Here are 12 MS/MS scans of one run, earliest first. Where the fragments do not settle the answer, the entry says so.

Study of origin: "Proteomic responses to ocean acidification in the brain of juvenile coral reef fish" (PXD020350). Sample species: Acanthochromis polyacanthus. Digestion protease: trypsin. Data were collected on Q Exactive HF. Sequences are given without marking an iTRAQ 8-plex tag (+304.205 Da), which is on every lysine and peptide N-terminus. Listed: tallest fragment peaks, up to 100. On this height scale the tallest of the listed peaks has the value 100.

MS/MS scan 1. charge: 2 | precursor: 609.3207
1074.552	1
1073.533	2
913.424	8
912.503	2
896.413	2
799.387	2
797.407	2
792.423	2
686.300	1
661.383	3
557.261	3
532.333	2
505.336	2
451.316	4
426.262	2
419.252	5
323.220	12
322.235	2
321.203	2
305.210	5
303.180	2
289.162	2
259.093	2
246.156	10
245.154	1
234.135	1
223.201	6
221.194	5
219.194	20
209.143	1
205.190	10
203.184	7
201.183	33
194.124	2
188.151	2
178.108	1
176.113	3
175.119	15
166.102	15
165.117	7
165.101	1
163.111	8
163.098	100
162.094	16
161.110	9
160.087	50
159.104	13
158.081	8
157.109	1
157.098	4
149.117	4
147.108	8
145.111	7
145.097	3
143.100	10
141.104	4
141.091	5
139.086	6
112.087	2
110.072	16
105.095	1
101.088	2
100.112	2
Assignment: NLEMHNR
Match confidence: 90%
Other contenders: none close
Mass error: -1.7 ppm
Matched intensity: 12%
Bonds covered: 6 of 6
Order not shown by the fragments: none
Marked peaks:
m/z 175.12: y1+
m/z 289.16: y2+
m/z 557.26: y4+
m/z 686.30: y5+
m/z 799.39: y6+
m/z 419.25: b1+
m/z 661.38: b3+
m/z 792.42: b4+
m/z 157.11: y1-H2O+
m/z 110.07: imm H
m/z 112.09: imm R-NH3
m/z 305.21: intact tag

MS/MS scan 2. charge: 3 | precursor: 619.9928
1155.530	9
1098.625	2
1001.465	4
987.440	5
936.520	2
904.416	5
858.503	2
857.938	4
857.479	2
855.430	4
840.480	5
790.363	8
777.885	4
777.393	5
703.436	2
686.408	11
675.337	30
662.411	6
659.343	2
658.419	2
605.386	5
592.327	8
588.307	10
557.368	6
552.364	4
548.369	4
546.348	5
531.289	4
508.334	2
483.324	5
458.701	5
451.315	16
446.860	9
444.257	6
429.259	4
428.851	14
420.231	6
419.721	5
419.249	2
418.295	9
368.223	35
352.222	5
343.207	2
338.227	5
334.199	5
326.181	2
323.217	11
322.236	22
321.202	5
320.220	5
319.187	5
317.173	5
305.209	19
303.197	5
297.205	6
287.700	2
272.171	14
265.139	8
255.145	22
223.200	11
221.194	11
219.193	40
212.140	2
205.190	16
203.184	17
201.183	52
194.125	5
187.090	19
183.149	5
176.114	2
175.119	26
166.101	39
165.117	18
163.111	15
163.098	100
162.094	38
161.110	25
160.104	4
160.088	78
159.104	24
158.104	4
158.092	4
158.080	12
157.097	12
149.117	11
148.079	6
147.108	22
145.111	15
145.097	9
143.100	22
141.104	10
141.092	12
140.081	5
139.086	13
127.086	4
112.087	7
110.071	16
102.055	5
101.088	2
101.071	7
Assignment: LREPGPNDSGSTAPR
Match confidence: 99%
Other contenders: none close
Mass error: -4.4 ppm
Matched intensity: 20%
Bonds covered: 13 of 14
Order not shown by the fragments: P4-G5
Marked peaks:
m/z 175.12: y1+
m/z 272.17: y2+
m/z 343.21: y3+
m/z 444.26: y4+
m/z 531.29: y5+
m/z 588.31: y6+
m/z 675.34: y7+
m/z 790.36: y8+
m/z 904.42: y9+
m/z 1001.47: y10+
m/z 1155.53: y12+
m/z 418.30: b1+
m/z 287.70: b2++
m/z 703.44: b3+
m/z 352.22: b3++
m/z 429.26: b5++
m/z 592.33: b8++
m/z 158.09: y1-NH3+
m/z 255.15: y2-NH3+
m/z 326.18: y3-NH3+
m/z 557.37: b2-NH3+
m/z 686.41: b3-NH3+
m/z 840.48: b5-NH3+
m/z 102.06: imm E
m/z 112.09: imm R-NH3
m/z 305.21: intact tag

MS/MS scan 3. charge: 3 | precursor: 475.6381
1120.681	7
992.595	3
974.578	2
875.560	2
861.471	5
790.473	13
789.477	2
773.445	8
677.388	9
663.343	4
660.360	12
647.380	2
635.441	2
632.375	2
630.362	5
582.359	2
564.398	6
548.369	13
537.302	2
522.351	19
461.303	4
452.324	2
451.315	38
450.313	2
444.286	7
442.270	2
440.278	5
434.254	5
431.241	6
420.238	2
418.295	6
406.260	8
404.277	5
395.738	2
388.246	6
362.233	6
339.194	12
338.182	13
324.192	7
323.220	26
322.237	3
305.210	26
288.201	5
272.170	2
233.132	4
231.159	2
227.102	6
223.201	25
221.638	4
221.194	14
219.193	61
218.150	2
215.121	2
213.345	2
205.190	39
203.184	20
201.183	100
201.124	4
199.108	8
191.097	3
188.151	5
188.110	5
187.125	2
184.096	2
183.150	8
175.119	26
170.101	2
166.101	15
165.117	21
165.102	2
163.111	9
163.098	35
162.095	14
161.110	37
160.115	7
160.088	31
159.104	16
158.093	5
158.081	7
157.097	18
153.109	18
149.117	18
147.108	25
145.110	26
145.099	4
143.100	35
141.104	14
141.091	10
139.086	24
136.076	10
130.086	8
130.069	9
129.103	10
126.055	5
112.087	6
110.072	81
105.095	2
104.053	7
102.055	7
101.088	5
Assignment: RSELIAK
Match confidence: 90%
Other contenders: none close
Mass error: -3.3 ppm
Matched intensity: 13%
Bonds covered: 5 of 6
Order not shown by the fragments: S2-E3
Marked peaks:
m/z 451.32: y1+
m/z 522.35: y2+
m/z 635.44: y3+
m/z 461.30: b1+
m/z 231.16: b1++
m/z 677.39: b3+
m/z 339.19: b3++
m/z 790.47: b4+
m/z 395.74: b4++
m/z 974.58: b6+
m/z 660.36: b3-NH3+
m/z 773.45: b4-NH3+
m/z 102.06: imm E
m/z 112.09: imm R-NH3
m/z 305.21: intact tag

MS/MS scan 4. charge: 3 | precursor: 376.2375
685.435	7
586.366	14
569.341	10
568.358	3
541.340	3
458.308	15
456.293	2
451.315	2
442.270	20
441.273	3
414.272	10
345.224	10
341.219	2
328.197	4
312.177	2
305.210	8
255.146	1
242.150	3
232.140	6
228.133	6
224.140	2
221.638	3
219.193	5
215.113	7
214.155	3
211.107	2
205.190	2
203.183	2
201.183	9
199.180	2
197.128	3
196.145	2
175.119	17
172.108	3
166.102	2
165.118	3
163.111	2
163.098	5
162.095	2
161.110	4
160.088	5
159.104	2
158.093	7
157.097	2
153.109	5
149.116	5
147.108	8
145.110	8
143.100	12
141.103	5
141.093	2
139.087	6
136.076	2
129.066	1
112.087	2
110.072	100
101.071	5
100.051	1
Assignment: HVQLLGR
Match confidence: 99%
Other contenders: none close
Mass error: -1.6 ppm
Matched intensity: 67%
Bonds covered: 6 of 6
Order not shown by the fragments: none
Marked peaks:
m/z 175.12: y1+
m/z 232.14: y2+
m/z 345.22: y3+
m/z 458.31: y4+
m/z 586.37: y5+
m/z 685.44: y6+
m/z 442.27: b1+
m/z 221.64: b1++
m/z 541.34: b2+
m/z 158.09: y1-NH3+
m/z 215.11: y2-NH3+
m/z 328.20: y3-NH3+
m/z 569.34: y5-NH3+
m/z 414.27: a1+
m/z 214.16: int(QL-CO)
m/z 228.13: int(VQ)
m/z 242.15: int(QL)
m/z 341.22: int(VQL)
m/z 101.07: imm Q
m/z 110.07: imm H
m/z 112.09: imm R-NH3
m/z 305.21: intact tag

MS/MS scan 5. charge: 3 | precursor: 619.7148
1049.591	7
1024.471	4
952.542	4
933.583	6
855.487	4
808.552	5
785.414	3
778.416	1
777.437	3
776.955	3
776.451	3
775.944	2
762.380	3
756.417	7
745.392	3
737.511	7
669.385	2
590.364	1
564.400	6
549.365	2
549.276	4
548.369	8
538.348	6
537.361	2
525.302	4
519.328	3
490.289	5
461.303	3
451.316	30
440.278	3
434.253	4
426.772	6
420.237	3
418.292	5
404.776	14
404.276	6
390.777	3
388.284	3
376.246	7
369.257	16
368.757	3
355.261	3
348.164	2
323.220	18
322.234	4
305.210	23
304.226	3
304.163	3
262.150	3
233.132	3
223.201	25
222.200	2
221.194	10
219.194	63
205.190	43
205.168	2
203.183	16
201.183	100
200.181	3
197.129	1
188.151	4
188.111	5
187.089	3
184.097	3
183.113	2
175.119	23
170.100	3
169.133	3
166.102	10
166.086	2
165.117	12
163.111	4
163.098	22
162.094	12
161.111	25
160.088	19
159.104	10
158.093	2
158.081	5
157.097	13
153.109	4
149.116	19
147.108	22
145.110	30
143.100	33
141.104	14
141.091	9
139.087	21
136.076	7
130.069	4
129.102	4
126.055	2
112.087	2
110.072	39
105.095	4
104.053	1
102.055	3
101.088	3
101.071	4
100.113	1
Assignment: KAPPVSMSK
Match confidence: 90%
Other contenders: none close
Mass error: -5.2 ppm
Matched intensity: 14%
Bonds covered: 8 of 8
Order not shown by the fragments: none
Marked peaks:
m/z 451.32: y1+
m/z 538.35: y2+
m/z 669.39: y3+
m/z 756.42: y4+
m/z 855.49: y5+
m/z 952.54: y6+
m/z 1049.59: y7+
m/z 525.30: y7++
m/z 737.51: b1+
m/z 369.26: b1++
m/z 808.55: b2+
m/z 404.78: b2++
m/z 104.05: imm M
m/z 305.21: intact tag

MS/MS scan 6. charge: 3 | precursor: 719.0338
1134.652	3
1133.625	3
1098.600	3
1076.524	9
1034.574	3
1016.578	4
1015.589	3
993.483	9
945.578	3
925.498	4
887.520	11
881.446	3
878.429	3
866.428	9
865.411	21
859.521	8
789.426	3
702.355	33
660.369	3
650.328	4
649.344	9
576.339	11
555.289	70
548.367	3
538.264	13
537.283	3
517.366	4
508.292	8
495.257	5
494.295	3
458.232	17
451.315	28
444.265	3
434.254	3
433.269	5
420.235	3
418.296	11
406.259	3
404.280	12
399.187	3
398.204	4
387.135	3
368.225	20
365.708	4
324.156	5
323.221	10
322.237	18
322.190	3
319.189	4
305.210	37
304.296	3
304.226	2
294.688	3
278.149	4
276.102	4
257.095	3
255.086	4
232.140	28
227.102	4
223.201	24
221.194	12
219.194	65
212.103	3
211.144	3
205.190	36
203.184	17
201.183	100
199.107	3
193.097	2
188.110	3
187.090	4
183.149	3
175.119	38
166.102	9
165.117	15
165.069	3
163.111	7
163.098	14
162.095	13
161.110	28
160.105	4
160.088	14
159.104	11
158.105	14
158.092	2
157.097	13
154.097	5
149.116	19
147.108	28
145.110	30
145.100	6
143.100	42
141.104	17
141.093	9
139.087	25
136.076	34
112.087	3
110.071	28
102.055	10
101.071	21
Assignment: RDTPLQM[Oxidation]QYFPPEGR
Match confidence: 99%
Other contenders: none close
Mass error: -1.8 ppm
Matched intensity: 31%
Bonds covered: 10 of 14
Order not shown by the fragments: R1-D2, T3-L5, P12-E13
Marked peaks:
m/z 175.12: y1+
m/z 232.14: y2+
m/z 458.23: y4+
m/z 555.29: y5+
m/z 278.15: y5++
m/z 702.36: y6+
m/z 865.41: y7+
m/z 993.48: y8+
m/z 576.34: b2+
m/z 887.52: b5+
m/z 444.27: b5++
m/z 1015.59: b6+
m/z 508.29: b6++
m/z 158.09: y1-NH3+
m/z 537.28: y5-H2O+
m/z 538.26: y5-NH3+
m/z 660.37: b3-NH3+
m/z 324.16: int(PPE)
m/z 101.07: imm Q
m/z 102.06: imm E
m/z 112.09: imm R-NH3
m/z 136.08: imm Y
m/z 305.21: intact tag

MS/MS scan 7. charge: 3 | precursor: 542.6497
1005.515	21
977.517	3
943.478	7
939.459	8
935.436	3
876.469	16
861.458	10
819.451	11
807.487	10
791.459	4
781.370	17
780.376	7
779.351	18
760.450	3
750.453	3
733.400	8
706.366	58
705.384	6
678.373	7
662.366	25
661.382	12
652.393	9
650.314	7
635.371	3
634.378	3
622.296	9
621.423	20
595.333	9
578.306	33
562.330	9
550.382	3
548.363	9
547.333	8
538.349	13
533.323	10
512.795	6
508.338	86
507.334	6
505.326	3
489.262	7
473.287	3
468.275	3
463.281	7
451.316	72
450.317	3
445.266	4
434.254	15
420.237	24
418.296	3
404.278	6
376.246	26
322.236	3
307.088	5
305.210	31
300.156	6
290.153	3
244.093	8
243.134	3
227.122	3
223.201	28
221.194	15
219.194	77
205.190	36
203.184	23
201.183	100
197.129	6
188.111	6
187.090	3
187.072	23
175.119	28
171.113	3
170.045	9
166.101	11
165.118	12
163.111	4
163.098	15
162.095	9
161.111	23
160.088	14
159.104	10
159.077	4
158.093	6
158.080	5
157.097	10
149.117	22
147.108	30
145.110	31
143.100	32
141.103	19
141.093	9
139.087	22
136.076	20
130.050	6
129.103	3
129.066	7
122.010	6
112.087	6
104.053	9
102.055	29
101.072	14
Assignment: DLEAQLNSK
Match confidence: 90%
Other contenders: none close
Mass error: +1.7 ppm
Matched intensity: 18%
Bonds covered: 8 of 8
Order not shown by the fragments: none
Marked peaks:
m/z 451.32: y1+
m/z 538.35: y2+
m/z 652.39: y3+
m/z 420.24: b1+
m/z 533.32: b2+
m/z 662.37: b3+
m/z 733.40: b4+
m/z 861.46: b5+
m/z 634.38: y3-H2O+
m/z 635.37: y3-NH3+
m/z 595.33: y8-NH3++
m/z 505.33: a2+
m/z 101.07: imm Q
m/z 102.06: imm E
m/z 305.21: intact tag

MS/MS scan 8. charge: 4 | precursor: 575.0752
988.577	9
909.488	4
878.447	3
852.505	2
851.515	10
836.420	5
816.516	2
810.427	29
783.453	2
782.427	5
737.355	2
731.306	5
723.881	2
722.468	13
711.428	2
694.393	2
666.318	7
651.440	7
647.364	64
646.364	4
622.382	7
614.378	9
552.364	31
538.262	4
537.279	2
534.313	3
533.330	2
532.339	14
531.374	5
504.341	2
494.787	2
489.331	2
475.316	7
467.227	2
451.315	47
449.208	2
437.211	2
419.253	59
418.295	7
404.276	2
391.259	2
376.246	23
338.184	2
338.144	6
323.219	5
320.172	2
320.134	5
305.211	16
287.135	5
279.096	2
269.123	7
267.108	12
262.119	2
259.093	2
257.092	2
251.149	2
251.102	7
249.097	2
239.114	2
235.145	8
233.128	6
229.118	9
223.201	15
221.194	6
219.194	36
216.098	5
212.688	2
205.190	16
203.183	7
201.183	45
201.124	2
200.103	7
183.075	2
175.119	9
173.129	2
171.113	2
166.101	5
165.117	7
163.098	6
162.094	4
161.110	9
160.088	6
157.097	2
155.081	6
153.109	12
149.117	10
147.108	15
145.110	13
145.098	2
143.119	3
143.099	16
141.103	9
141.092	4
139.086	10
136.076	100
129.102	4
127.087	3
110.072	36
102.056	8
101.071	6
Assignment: NIDYVAQSIHEAVTK at M+1
Match confidence: 80%
Other contenders: NIDYVAESIHEAVTK (confidence 5%)
Another sequence also explains some of the peaks.
Marked peaks for the leading candidate:
m/z 451.32: y1+
m/z 552.36: y2+
m/z 651.44: y3+
m/z 722.47: y4+
m/z 851.52: y5+
m/z 988.58: y6+
m/z 494.79: y6++
m/z 694.39: y10++
m/z 419.25: b1+
m/z 532.34: b2+
m/z 647.36: b3+
m/z 810.43: b4+
m/z 909.49: b5+
m/z 391.26: a1+
m/z 504.34: a2+
m/z 782.43: a4+
m/z 143.12: int(VA-CO)
m/z 171.11: int(VA)
m/z 173.13: int(SI-CO)
m/z 200.10: int(AQ)
m/z 201.12: int(SI)
m/z 216.10: int(QS)
m/z 229.12: int(ID)
m/z 239.11: int(HE-CO)
m/z 249.10: int(HE-H2O)
m/z 251.10: int(DY-CO)
m/z 251.15: int(IH)
m/z 267.11: int(HE)
m/z 269.12: int(AQS-H2O)
m/z 279.10: int(DY)
m/z 287.14: int(AQS)
m/z 320.13: int(HEA-H2O)
m/z 338.14: int(HEA)
m/z 437.21: int(HEAV)
m/z 101.07: imm Q
m/z 102.06: imm E
m/z 110.07: imm H
m/z 136.08: imm Y
m/z 305.21: intact tag

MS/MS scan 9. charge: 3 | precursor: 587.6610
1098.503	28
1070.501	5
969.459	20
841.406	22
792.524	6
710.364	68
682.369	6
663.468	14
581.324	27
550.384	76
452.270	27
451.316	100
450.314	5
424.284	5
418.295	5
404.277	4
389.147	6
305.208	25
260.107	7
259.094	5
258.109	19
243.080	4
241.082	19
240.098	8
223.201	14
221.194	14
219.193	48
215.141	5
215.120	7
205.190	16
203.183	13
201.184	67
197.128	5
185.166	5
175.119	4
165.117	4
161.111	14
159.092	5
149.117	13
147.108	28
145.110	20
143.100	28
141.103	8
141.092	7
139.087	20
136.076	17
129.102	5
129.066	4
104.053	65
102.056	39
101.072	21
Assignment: FEEMQEIVK
Match confidence: 99%
Other contenders: none close
Mass error: -1.6 ppm
Matched intensity: 58%
Bonds covered: 7 of 8
Order not shown by the fragments: F1-E2
Marked peaks:
m/z 451.32: y1+
m/z 550.38: y2+
m/z 663.47: y3+
m/z 581.32: b2+
m/z 710.36: b3+
m/z 841.41: b4+
m/z 969.46: b5+
m/z 1098.50: b6+
m/z 452.27: y5-NH3++
m/z 424.28: a1+
m/z 682.37: a3+
m/z 240.10: int(QE-H2O)
m/z 241.08: int(EE-H2O)
m/z 258.11: int(QE)
m/z 259.09: int(EE)
m/z 260.11: int(MQ)
m/z 389.15: int(EMQ)
m/z 101.07: imm Q
m/z 102.06: imm E
m/z 104.05: imm M

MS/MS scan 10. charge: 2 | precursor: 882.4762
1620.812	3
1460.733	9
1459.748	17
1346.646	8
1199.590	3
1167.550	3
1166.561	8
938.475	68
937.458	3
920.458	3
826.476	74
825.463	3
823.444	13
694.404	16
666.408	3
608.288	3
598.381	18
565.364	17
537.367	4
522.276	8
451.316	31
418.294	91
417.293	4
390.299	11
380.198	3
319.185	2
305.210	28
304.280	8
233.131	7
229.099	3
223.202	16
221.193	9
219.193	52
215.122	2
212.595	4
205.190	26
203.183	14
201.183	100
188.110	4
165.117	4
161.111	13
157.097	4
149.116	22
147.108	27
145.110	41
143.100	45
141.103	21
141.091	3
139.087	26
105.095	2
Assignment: LFEEDPMFK
Match confidence: 99%
Other contenders: none close
Mass error: -2.6 ppm
Matched intensity: 44%
Bonds covered: 7 of 8
Order not shown by the fragments: P6-M7
Marked peaks:
m/z 451.32: y1+
m/z 598.38: y2+
m/z 826.48: y4+
m/z 1199.59: y7+
m/z 1346.65: y8+
m/z 418.29: b1+
m/z 565.36: b2+
m/z 694.40: b3+
m/z 823.44: b4+
m/z 938.48: b5+
m/z 1166.56: b7+
m/z 920.46: b5-H2O+
m/z 390.30: a1+
m/z 537.37: a2+
m/z 666.41: a3+
m/z 229.10: int(PM)
m/z 305.21: intact tag

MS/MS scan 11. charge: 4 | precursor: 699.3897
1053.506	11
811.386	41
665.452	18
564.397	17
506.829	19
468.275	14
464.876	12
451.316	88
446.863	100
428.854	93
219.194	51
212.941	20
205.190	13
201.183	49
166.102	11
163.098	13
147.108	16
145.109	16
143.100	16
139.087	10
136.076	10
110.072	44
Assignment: YNNDLELEDAIHTAILTLK
Match confidence: 90%
Other contenders: none close
Mass error: -2.7 ppm
Matched intensity: 36%
Bonds covered: 6 of 18
Order not shown by the fragments: N2-D4, L5-E6, L7-L16
Marked peaks:
m/z 451.32: y1+
m/z 564.40: y2+
m/z 665.45: y3+
m/z 468.28: b1+
m/z 811.39: b4+
m/z 1053.51: b6+
m/z 110.07: imm H
m/z 136.08: imm Y

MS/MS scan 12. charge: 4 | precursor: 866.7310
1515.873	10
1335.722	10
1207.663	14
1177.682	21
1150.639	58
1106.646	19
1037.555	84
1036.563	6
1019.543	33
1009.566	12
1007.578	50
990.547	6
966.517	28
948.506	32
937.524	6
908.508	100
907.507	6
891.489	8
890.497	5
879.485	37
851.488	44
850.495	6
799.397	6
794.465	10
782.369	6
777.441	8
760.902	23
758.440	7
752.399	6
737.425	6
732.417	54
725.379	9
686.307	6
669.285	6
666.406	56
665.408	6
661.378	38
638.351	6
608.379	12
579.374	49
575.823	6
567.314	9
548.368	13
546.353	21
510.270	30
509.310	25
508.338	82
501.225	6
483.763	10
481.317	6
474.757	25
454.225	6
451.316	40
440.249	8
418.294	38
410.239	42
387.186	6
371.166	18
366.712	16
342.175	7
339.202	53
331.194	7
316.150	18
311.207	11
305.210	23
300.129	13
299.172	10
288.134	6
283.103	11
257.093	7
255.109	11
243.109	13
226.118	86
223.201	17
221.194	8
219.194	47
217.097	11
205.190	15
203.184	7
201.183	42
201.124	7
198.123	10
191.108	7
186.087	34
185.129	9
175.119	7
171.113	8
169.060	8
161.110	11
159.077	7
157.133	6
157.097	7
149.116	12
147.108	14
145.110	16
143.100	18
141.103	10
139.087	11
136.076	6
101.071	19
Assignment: LQDAFSAIGQNASLDLPQIAVVGGQSAGK
Match confidence: 99%
Other contenders: none close
Mass error: +0.5 ppm
Matched intensity: 71%
Bonds covered: 21 of 28
Order not shown by the fragments: N11-L16, P17-I19
Marked peaks:
m/z 451.32: y1+
m/z 508.34: y2+
m/z 579.37: y3+
m/z 666.41: y4+
m/z 794.47: y5+
m/z 851.49: y6+
m/z 908.51: y7+
m/z 1007.58: y8+
m/z 1106.65: y9+
m/z 1177.68: y10+
m/z 1515.87: y13+
m/z 758.44: y13++
m/z 418.29: b1+
m/z 546.35: b2+
m/z 661.38: b3+
m/z 732.42: b4+
m/z 879.49: b5+
m/z 966.52: b6+
m/z 1037.56: b7+
m/z 1150.64: b8+
m/z 1207.66: b9+
m/z 1335.72: b10+
m/z 777.44: y5-NH3+
m/z 890.50: y7-H2O+
m/z 891.49: y7-NH3+
m/z 990.55: y8-NH3+
m/z 948.51: b6-H2O+
m/z 1019.54: b7-H2O+
m/z 157.10: int(VG)
m/z 157.13: int(AI-CO)
m/z 159.08: int(SA)
m/z 171.11: int(IG)
m/z 185.13: int(AI)
m/z 186.09: int(GQ)
m/z 198.12: int(PQ-CO)
m/z 201.12: int(SL)
m/z 226.12: int(PQ)
m/z 243.11: int(QN)
m/z 299.17: int(IGQ)
m/z 300.13: int(GQN)
m/z 316.15: int(SLD)
m/z 339.20: int(LPQ)
m/z 342.18: int(VGGQ)
m/z 371.17: int(GQNA)
m/z 387.19: int(ASLD)
m/z 410.24: int(PQIA)
m/z 454.23: int(DLPQ)
m/z 509.31: int(PQIAV)
m/z 608.38: int(PQIAVV)
m/z 101.07: imm Q
m/z 305.21: intact tag